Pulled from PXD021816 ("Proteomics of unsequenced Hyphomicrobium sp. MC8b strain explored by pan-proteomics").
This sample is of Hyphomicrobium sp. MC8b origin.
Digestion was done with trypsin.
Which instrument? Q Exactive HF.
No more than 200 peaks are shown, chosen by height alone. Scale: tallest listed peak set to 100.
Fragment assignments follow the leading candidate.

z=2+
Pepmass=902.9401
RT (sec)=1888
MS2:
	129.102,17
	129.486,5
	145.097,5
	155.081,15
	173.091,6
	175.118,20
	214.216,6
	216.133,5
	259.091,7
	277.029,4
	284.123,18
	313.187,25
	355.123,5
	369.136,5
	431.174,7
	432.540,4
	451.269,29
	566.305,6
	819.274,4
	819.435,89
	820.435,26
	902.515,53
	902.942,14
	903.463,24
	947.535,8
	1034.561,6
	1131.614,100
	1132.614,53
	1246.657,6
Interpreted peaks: y1 at 175.118, y3 at 451.269, y7 at 819.435, y8 at 947.535, y9 at 1034.561, y10 at 1131.614, y10^2+ at 566.305, y11 at 1246.657, b2 at 173.091, b4 at 431.174, b2-18 at 155.081, b3-18 at 284.123, a2 at 145.097, p^2+ at 902.942, internal SK at 216.133, internal EE at 259.091, internal PSK at 313.187, y7 13C at 820.435, y10 13C at 1132.614
ID: ATEEQDPSKPGVDIYR
Assignment confidence: confident
Modifications: none
Chemical formula: C77H121N21O29
Theoretical neutral mass: 1803.8639 Da
Precursor error: +1.0 ppm
Intensity explained: 78%
Backbone bonds with an ion: 9 of 15
Precursor neutral mass: 1803.866 Da